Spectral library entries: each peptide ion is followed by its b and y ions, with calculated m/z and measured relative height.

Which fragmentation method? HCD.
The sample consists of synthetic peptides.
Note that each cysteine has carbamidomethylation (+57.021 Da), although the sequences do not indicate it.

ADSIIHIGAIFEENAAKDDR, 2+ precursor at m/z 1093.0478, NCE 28
175.119, 25 = y1
274.103, 6 = b3
290.146, 47 = y2
387.187, 23 = b4
405.173, 12 = y3
500.271, 7 = b5
533.268, 4 = y4
604.305, 4 = y5
637.330, 67 = b6
750.414, 73 = b7
807.436, 22 = b8
843.416, 73 = y15++
878.473, 20 = b9
899.958, 15 = y16++
918.428, 12 = y8
991.557, 20 = b10
1000.016, 64 = y18++
1047.470, 6 = y9
1194.539, 38 = y10
1307.623, 14 = y11
1378.660, 6 = y12
1435.681, 100 = y13
1548.765, 19 = y14
1685.824, 11 = y15

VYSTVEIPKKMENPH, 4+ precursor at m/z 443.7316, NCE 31
156.077, 31 = y1
253.130, 30 = y2
263.139, 13 = b2
327.504, 6 = y8+++
350.171, 1 = b3
367.172, 6 = y3
378.179, 6 = y6++
441.236, 7 = y11+++
442.226, 8 = y7++
451.219, 2 = b4
469.251, 4 = b12+++
474.919, 4 = y12+++
490.753, 100 = y8++
496.215, 5 = y4
503.929, 4 = y13+++
547.295, 28 = y9++
558.284, 2 = y14+++
611.816, 35 = y10++
627.255, 11 = y5
661.350, 46 = y11++
703.373, 2 = b12++
711.874, 24 = y12++
755.390, 29 = y13++
760.395, 5 = b13++
883.445, 4 = y7
980.498, 28 = y8
1093.582, 2 = y9
1222.625, 1 = y10

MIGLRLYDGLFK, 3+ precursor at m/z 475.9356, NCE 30
147.113, 13 = y1
245.132, 5 = b2
294.181, 15 = y2
464.287, 11 = y4
562.827, 2 = y9++
579.314, 2 = y5
591.338, 100 = y10++
647.880, 46 = y11++
855.461, 2 = y7

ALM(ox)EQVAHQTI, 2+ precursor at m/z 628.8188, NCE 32
132.102, 30 = y1
185.128, 99 = b2
233.150, 40 = y2
332.164, 53 = b3
361.208, 24 = y3
448.718, 9 = b8++
461.206, 22 = b4
498.267, 100 = y4
512.748, 6 = b9++
536.758, 19 = y9++
569.304, 68 = y5
589.265, 17 = b5
593.300, 5 = y10++
668.373, 55 = y6
688.333, 12 = b6
759.371, 11 = b7
796.431, 31 = y7
896.429, 16 = b8
925.474, 84 = y8
1024.488, 9 = b9
1072.509, 63 = y9
1125.536, 5 = b10

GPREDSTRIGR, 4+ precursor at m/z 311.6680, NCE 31
155.081, 5 = b2
156.095, 3 = b3++
175.119, 24 = y1
232.140, 21 = y2
251.166, 4 = y4++
301.690, 23 = y5++
311.183, 12 = b3
338.177, 4 = b9+++
345.206, 100 = y6++
363.863, 63 = y9+++
396.214, 59 = y10+++
402.720, 27 = y7++
440.225, 4 = b4
467.241, 19 = y8++

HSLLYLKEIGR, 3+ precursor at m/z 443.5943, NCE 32
175.119, 13 = y1
225.098, 23 = b2
232.140, 14 = y2
301.685, 16 = y5++
338.182, 19 = b3
345.224, 44 = y3
358.227, 5 = y6++
439.758, 8 = y7++
451.266, 49 = b4
474.267, 100 = y4
492.779, 3 = b8++
496.300, 7 = y8++
552.842, 3 = y9++
602.362, 77 = y5
614.330, 40 = b5
715.446, 27 = y6
727.414, 8 = b6
878.509, 17 = y7
991.594, 5 = y8

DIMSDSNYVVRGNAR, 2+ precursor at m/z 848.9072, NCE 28
175.119, 10 = y1
229.118, 9 = b2
360.159, 2 = b3
417.220, 6 = y4
467.764, 2 = y8++
568.302, 100 = y10++
625.815, 2 = y11++
669.331, 2 = y12++
726.333, 5 = b13++
734.852, 5 = y13++
791.394, 87 = y14++
926.356, 2 = b8
1025.424, 2 = b9
1280.594, 3 = b11
1451.658, 4 = b13
1522.695, 5 = b14

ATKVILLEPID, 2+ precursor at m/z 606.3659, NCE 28
134.045, 3 = y1
173.092, 2 = b2
247.129, 21 = y2
301.187, 3 = b3
344.182, 100 = y3
370.257, 2 = b7++
400.255, 9 = b4
434.779, 9 = b8++
473.224, 26 = y4
483.305, 9 = b9++
513.340, 19 = b5
626.424, 20 = b6
699.392, 6 = y6
739.508, 34 = b7
868.550, 67 = b8
965.603, 2 = b9
1039.640, 2 = y9
1078.687, 2 = b10

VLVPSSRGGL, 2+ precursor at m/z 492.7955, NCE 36
213.160, 50 = b2
337.185, 24 = y7++
489.278, 3 = y5
576.310, 17 = y6
673.363, 100 = y7
772.431, 16 = y8
885.515, 2 = y9

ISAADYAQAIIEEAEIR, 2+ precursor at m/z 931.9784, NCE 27
175.119, 9 = y1
201.123, 8 = b2
272.160, 16 = b3
288.203, 13 = y2
343.198, 11 = b4
417.246, 12 = y3
458.225, 21 = b5
488.283, 19 = y4
586.320, 2 = y10++
617.325, 23 = y5
621.288, 17 = b6
692.325, 20 = b7
703.370, 1 = y12++
746.368, 59 = y6
796.402, 2 = y14++
820.384, 19 = b8
831.920, 3 = y15++
859.452, 100 = y7
875.436, 3 = y16++
891.421, 31 = b9
972.536, 85 = y8
1004.505, 17 = b10
1043.573, 96 = y9
1117.589, 7 = b11
1171.632, 94 = y10
1242.669, 94 = y11
1246.631, 3 = b12
1375.674, 1 = b13
1405.732, 39 = y12
1520.759, 37 = y13
1575.754, 2 = b15
1591.796, 10 = y14
1662.833, 4 = y15
1749.865, 2 = y16

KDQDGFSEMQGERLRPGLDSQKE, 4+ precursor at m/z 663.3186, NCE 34
148.060, 100 = y1
244.129, 50 = b2
276.155, 83 = y2
372.188, 17 = b3
487.215, 33 = b4
491.246, 17 = y4
544.236, 11 = b5
581.965, 6 = y15+++
593.281, 6 = b15+++
653.990, 11 = y17+++
691.305, 11 = b6
720.676, 56 = b19+++
722.020, 17 = y19+++
749.687, 28 = b20+++
760.362, 11 = y20+++
792.373, 67 = b21+++
835.071, 17 = b22+++
841.391, 11 = y22+++
872.444, 11 = y15++
873.431, 11 = y8
936.965, 6 = y16++
980.481, 22 = y17++
1054.016, 6 = y18++
1082.526, 17 = y19++
1124.027, 11 = b20++
1140.040, 17 = y20++